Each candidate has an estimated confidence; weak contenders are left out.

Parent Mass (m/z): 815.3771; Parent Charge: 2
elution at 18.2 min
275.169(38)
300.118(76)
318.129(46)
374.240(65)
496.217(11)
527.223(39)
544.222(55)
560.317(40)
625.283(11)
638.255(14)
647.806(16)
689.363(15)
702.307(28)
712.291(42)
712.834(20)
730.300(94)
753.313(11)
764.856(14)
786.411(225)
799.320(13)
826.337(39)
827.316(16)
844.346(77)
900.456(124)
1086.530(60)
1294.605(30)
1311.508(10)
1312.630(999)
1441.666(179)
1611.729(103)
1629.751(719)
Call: TSEPEWNPEWVAGK - 99%
PTMs: none
Precursor error: -4.6 ppm
Matched intensity: 95%
Cleavages seen: 10 of 13
Labelled peaks:
275.169,y3
374.240,y4
560.317,y5
689.363,y6
786.411,y7
900.456,y8
1086.530,y9
1312.630,y11
1441.666,y12
764.856,y13^2
318.129,b3
544.222,b5
730.300,b6
844.346,b7
1294.605,y11-H2O
647.806,y11-H2O^2
712.834,y12-NH3^2
300.118,b3-H2O
712.291,b6-H2O
826.337,b7-H2O
827.316,b7-NH3
702.307,a6
1629.751,prec
527.223,int PEWN
753.313,int PEWNPE

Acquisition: The sample material stems from Akkermansia muciniphila ATCC BAA-835. Conditions of this sample: strain: ATCC BAA-835; treatment: monoculture; medium: BHI base medium; material: cell pellet; time: 24 h. Proteins were subjected to digestion with trypsin. The peptides were measured on timsTOF Pro.